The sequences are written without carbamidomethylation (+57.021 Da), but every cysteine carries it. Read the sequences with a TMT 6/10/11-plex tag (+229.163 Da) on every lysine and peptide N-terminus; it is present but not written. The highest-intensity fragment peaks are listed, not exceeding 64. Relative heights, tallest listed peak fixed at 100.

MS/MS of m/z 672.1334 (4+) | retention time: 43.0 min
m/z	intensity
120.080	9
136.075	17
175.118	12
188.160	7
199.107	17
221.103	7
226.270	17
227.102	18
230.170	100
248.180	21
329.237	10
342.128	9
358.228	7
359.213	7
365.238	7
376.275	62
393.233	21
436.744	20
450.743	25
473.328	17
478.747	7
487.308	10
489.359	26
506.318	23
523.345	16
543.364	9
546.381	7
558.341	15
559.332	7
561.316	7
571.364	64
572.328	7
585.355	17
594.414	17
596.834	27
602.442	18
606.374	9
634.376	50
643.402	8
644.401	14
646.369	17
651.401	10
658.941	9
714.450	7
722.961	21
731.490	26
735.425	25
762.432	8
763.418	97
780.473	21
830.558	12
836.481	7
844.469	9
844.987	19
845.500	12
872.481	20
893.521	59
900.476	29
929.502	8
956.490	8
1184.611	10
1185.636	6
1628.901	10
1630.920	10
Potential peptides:
* YLQEHPEDQEKVELLK, secure
Modified residues: only the fixed ones
Molecular formula: C113[13C]12H200N25[15N]3O36
Calculated mass: 2684.4994 Da
Error: +1.9 ppm
Matched intensity: 62%
Bonds covered: 14 of 15
Observed mass: 2684.504 Da
Residues the ladder does not order: Q9-E10
Marked peaks: 376.275 -> y1 +K, 489.359 -> y2 +L, 602.442 -> y3 +L, 731.490 -> y4 +E, 830.558 -> y5 +V, 594.414 -> y6^2+ +K, 722.961 -> y8^2+ +QE, 780.473 -> y9^2+ +D, 844.987 -> y10^2+ +E, 893.521 -> y11^2+ +P, 393.233 -> b1 +Y, 506.318 -> b2 +L, 634.376 -> b3 +Q, 763.418 -> b4 +E, 900.476 -> b5 +H, 450.743 -> b5^2+, 836.481 -> y10-NH3^2+, 365.238 -> a1, 735.425 -> a4, 872.481 -> a5, 199.107 -> internal-PE-CO, 227.102 -> internal-PE, 342.128 -> internal-PED, 487.308 -> internal-EK, 956.490 -> internal-PEDQEK, 136.075 -> imm. Y, 230.170 -> cleaved tag

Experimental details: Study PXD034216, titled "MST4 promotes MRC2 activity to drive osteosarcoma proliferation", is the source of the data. The sample comes from Homo sapiens. The sample: strain: SaOS-2; material: osteosarcoma cells; tmt mix: MST4 overexpression and empty vector control, three replicates each. Digestion was done with trypsin. Note that the data were acquired on Orbitrap Fusion with HCD fragmentation.